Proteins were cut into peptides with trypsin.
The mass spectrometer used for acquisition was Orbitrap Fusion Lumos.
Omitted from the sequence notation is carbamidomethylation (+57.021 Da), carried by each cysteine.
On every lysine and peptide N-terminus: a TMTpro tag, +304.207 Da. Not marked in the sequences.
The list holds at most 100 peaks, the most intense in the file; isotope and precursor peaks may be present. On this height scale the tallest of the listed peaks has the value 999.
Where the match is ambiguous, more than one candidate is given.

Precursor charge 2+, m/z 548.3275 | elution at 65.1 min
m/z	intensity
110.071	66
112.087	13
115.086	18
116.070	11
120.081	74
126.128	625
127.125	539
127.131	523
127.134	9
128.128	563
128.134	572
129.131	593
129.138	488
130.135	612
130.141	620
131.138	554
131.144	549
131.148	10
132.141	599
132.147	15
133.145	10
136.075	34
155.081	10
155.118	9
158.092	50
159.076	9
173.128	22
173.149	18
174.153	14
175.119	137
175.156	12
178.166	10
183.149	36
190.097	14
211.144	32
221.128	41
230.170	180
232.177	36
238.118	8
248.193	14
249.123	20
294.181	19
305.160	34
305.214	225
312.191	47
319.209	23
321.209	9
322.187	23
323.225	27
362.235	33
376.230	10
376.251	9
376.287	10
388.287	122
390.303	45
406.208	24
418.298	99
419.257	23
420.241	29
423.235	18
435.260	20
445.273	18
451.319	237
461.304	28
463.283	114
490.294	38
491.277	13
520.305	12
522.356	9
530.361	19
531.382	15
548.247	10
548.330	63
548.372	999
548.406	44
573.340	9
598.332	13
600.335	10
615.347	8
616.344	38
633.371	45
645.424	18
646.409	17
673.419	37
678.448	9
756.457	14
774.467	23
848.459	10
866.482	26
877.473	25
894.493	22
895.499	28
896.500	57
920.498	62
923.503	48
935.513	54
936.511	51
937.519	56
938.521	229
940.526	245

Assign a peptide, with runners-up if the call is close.
GTPLTFR
How sure: 98%

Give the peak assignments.
112.087 (Imm-R-NH3), 120.081 (Imm-F), 126.128 (reporter), 127.125 (reporter), 127.131 (reporter), 127.134 (reporter), 128.128 (reporter), 128.134 (reporter), 129.131 (reporter), 129.138 (reporter), 130.135 (reporter), 130.141 (reporter), 131.138 (reporter), 131.144 (reporter), 131.148 (reporter), 132.141 (reporter), 132.147 (reporter), 133.145 (reporter), 158.092 (y1-NH3), 175.119 (y1), 305.160 (y2-NH3), 305.214 (intact tag), 322.187 (y2), 362.235 (b1), 406.208 (y3-NH3), 423.235 (y3), 445.273 (b2-H2O), 463.283 (b2), 548.330 (precursor^2), 616.344 (y5-NH3), 633.371 (y5), 645.424 (a4), 673.419 (b4), 756.457 (b5-H2O), 774.467 (b5)

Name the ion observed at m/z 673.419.
That peak, m/z 673.419, is b4: the first 4 residues (GTPL), charge 1+.

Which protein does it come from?
E3 ubiquitin-protein ligase RNF130 (Rnf130, Q8VEM1), residues 49 to 55.

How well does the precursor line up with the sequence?
Using the theoretical m/z of 548.3277, one obtains an error of -0.4 ppm.

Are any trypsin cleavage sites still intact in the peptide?
The peptide contains none.